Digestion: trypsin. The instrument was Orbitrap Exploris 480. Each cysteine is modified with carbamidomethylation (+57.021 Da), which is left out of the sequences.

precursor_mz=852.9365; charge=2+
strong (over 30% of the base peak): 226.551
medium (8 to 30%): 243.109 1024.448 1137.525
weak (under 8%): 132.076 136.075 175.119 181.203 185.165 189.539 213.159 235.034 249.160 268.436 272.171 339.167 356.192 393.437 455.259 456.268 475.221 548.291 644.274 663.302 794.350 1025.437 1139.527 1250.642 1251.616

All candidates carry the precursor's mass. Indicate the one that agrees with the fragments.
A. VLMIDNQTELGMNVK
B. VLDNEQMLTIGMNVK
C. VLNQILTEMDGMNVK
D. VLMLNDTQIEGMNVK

C = VLNQILTEMDGMNVK.

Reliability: confident, 99%
Peak identities: y5 = 548.291, y6 = 663.302, y7 = 794.350, y9 = 1024.448, y10 = 1137.525, b2 = 213.159, b4 = 455.259, a2 = 185.165, int LNQ = 356.192, int LTEM = 475.221